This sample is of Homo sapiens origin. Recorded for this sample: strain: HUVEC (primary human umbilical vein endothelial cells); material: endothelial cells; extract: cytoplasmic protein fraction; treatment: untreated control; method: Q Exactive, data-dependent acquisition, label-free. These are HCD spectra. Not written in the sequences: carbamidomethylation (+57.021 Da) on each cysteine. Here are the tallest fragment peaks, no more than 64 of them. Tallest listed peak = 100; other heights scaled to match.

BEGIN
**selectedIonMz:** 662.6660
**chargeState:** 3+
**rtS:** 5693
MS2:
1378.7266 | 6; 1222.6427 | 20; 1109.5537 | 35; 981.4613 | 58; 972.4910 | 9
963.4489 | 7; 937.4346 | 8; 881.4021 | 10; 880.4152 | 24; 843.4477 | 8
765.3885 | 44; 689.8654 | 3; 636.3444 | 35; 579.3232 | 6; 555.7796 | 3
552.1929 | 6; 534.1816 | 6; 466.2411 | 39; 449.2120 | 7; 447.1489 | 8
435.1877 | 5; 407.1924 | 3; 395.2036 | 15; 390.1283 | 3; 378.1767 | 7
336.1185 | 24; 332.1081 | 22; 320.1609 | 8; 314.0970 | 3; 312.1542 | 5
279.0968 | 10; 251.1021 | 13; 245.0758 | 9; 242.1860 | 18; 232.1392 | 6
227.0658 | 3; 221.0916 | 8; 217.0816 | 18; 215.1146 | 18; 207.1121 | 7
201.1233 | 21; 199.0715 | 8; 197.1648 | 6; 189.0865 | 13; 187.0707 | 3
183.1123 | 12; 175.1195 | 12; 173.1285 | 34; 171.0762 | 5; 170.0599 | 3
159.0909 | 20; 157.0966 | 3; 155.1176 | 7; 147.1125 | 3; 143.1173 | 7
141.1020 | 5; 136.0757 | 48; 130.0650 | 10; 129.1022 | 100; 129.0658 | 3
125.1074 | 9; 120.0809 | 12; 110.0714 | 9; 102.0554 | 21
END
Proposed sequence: LSEDYGVLKTDEGIAYRG
Conf.: 99%
Modified residues: none; Bond coverage: 12 of 17; Order not shown by the fragments: L1-S2, E3-Y5, G6-V7, R17-G18
Ion assignments:
| m/z | ion |
|---|---|
| 232.14 | y2 +RG |
| 395.20 | y3 +Y |
| 466.24 | y4 +A |
| 579.32 | y5 +I |
| 636.34 | y6 +G |
| 765.39 | y7 +E |
| 880.42 | y8 +D |
| 981.46 | y9 +T |
| 1109.55 | y10 +K |
| 1222.64 | y11 +L |
| 1378.73 | y13 +GV |
| 689.87 | y13^2 |
| 201.12 | b2 +LS |
| 215.11 | y2-NH3 |
| 378.18 | y3-NH3 |
| 449.21 | y4-NH3 |
| 963.45 | y9-H2O |
| 183.11 | b2-H2O |
| 312.15 | b3-H2O |
| 173.13 | a2 |
| 129.10 | internal GV-CO |
| 157.10 | internal GV |
| 187.07 | internal EG |
| 189.09 | internal SE-CO |
| 199.07 | internal SE-H2O |
| 217.08 | internal SE |
| 221.09 | internal YG |
| 227.07 | internal ED-H2O |
| 242.19 | internal LK |
| 245.08 | internal ED |
| 251.10 | internal DY-CO |
| 279.10 | internal DY |
| 314.10 | internal SED-H2O |
| 320.16 | internal YGV |
| 332.11 | internal SED |
| 336.12 | internal DYG |
| 435.19 | internal DYGV |
| 102.06 | immonium E |
| 136.08 | immonium Y |